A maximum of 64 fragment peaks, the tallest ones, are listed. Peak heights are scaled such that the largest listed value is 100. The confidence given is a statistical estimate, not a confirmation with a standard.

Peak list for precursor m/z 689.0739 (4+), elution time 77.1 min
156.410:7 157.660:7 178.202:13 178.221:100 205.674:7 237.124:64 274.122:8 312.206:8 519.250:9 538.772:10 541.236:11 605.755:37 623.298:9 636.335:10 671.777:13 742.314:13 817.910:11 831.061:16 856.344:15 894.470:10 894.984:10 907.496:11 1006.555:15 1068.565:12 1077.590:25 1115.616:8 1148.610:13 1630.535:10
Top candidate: TYPGVMHSSC(+57.02)PQEMAAVK(+114.04)EFLEK (tentative, 55%)
Marked peaks: a2 at 237.124 | MAA internal at 274.122 | y6 at 907.496 | y7 at 1006.555 | y8 at 1077.590 | y9 at 1148.610

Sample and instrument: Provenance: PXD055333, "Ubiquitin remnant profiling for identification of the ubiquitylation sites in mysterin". Material from Homo sapiens was analysed. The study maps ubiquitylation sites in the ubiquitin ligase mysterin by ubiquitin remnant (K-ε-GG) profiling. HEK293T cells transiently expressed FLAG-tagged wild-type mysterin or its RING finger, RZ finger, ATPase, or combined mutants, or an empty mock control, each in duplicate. Conditions of this sample: strain: HEK293T; material: cells; genotype: mysterin RING finger mutant (H4014N) overexpression; extract: K-ε-GG ubiquitin remnant peptide enrichment. Enzymatic digestion was performed using trypsin. Fragmentation was carried out by HCD, with Orbitrap Fusion Lumos as the instrument.